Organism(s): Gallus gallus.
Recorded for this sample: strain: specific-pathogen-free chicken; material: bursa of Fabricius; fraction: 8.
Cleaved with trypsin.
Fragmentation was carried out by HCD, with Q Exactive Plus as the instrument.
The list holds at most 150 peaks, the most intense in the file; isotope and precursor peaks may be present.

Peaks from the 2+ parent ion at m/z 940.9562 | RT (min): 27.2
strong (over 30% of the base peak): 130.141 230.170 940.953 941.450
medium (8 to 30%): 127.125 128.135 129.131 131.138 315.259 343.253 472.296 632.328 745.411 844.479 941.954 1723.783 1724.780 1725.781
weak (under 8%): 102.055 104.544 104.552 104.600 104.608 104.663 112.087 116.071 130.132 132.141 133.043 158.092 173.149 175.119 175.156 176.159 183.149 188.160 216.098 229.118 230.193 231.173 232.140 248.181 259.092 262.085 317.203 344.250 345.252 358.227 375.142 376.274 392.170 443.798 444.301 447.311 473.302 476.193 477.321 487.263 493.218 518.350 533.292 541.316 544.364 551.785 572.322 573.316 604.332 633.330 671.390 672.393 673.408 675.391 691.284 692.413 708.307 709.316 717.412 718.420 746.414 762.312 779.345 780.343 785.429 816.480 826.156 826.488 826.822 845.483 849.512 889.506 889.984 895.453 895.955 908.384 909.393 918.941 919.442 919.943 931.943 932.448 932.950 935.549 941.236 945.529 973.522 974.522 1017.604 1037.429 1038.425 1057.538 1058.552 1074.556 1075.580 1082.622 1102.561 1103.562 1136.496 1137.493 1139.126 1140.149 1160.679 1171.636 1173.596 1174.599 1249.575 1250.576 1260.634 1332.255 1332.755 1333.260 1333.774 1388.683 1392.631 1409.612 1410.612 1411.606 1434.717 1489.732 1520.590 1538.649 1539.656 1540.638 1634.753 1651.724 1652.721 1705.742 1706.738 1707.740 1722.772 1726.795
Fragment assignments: 102.055: Imm-E; 112.087: Imm-R-NH3; 127.125: reporter ion; 128.135: reporter ion; 129.131: reporter ion; 130.132: reporter ion; 130.141: reporter ion; 131.138: reporter ion; 132.141: reporter ion isotope; 133.043: Imm-C(cam); 158.092: y1-NH3; 175.119: y1; 216.098: int(SQ); 229.118: int(VE); 230.170: whole tag; 231.173: whole tag isotope; 232.140: y2; 259.092: int(EE); 262.085: int(TC[+57.0215]); 315.259: a1; 343.253: b1; 375.142: y3-NH3; 392.170: y3; 444.301: a2; 472.296: b2; 473.302: b2 isotope; 476.193: y4-NH3; 493.218: y4; 604.332: a3; 632.328: b3; 633.330: b3 isotope; 691.284: y6-NH3; 708.307: y6; 709.316: y6 isotope; 717.412: a4; 718.420: a4 isotope; 745.411: b4; 746.414: b4 isotope; 762.312: y7-NH3; 779.345: y7; 780.343: y7 isotope; 816.480: a5; 844.479: b5; 845.483: b5 isotope; 908.384: y8; 909.393: y8 isotope; 931.943: p-H2O++; 932.448: p-H2O++ isotope; 932.950: p-H2O++ 2nd isotope; 940.953: p++; 941.450: p++ isotope; 941.954: p++ 2nd isotope; 945.529: a6; 973.522: b6; 974.522: b6 isotope; 1037.429: y9; 1038.425: y9 isotope; 1102.561: b7; 1103.562: b7 isotope; 1136.496: y10; 1137.493: y10 isotope; 1173.596: b8; 1174.599: b8 isotope; 1249.575: y11; 1250.576: y11 isotope; 1260.634: b9; 1388.683: b10; 1409.612: y12; 1410.612: y12 isotope; 1411.606: y12 2nd isotope; 1489.732: b11; 1538.649: y13; 1539.656: y13 isotope
Assignment: [+229.1629]-LEC[+57.0215]LVEEASQTC[+57.0215]GR (prob. 99%)
PTMs: a TMT 6/10/11-plex tag on the N-terminus, carbamidomethylation on C3 and carbamidomethylation on C12 | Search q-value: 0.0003 | Protein: Capping protein regulator and myosin 1 linker 2 (RLTPR, A0A8V0ZPC8) | Protein positions: 753-766 | Organism: Gallus gallus | Observed mass: 1879.898 Da | Order not fixed by the main ion series: none